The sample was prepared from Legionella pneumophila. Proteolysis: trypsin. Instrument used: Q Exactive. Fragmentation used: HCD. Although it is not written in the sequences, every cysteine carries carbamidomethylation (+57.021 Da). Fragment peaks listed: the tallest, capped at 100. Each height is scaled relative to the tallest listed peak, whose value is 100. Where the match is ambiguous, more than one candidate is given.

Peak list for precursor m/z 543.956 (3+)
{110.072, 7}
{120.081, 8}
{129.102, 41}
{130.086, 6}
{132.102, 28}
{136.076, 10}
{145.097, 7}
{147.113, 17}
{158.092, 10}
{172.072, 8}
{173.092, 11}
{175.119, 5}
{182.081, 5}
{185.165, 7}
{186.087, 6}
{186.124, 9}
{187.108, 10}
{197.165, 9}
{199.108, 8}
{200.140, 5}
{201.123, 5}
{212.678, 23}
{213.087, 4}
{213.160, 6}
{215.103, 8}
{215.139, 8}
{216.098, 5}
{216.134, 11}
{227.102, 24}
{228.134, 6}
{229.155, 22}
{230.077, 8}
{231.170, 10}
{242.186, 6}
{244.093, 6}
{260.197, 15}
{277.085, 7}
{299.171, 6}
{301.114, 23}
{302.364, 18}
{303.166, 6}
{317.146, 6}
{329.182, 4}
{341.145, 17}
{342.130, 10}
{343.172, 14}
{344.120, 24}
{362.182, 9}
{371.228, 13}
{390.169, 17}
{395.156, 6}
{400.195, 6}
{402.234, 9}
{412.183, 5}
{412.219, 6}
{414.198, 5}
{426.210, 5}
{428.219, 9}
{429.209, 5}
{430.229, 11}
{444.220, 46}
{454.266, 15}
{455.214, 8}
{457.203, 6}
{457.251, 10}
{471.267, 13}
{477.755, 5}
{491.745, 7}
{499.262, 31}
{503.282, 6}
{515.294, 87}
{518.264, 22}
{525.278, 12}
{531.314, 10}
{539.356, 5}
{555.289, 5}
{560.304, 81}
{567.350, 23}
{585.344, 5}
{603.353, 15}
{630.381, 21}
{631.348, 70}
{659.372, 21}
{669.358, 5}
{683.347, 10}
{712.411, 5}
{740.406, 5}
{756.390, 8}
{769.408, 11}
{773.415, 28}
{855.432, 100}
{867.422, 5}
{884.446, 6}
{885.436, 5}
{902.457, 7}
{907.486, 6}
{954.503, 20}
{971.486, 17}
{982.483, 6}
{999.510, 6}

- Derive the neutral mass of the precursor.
  Subtract 1.00728 from the m/z and multiply the result by 3: 1628.846 Da.

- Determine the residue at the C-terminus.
  Lysine, i.e. K.

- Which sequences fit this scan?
  KIEM[Oxidation]LPENVGNEIK
Match probability: 99%

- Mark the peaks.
  - 129.10: y1-H2O
- 130.09: y1-NH3
- 147.11: y1
- 242.19: b2
- 260.20: y2
- 301.11: internal GNE
- 341.15: internal PEN
- 371.23: b3
- 390.17: internal IEM[Oxidation]
- 414.20: internal GNEI
- 454.27: b4-CH4SO
- 491.75: y9-NH3(2+)
- 503.28: y4
- 518.26: b4
- 555.29: b10-H2O(2+)
- 560.30: y5
- 567.35: b5-CH4SO
- 603.35: a5
- 631.35: b5
- 659.37: y6
- 756.39: y7-NH3
- 773.42: y7
- 884.45: y8-H2O
- 885.44: y8-NH3
- 902.46: y8
- 907.49: b8-CH4SO
- 971.49: b8
- 982.48: y9-NH3
- 999.51: y9

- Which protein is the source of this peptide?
  Large ribosomal subunit protein bL21 (rplU, Q5ZS68), residues 21 to 34.

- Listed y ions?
  y1, y2, y4, y5, y6, y7, y8 and y9.

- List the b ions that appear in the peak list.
  b2, b3, b4, b5 and b8.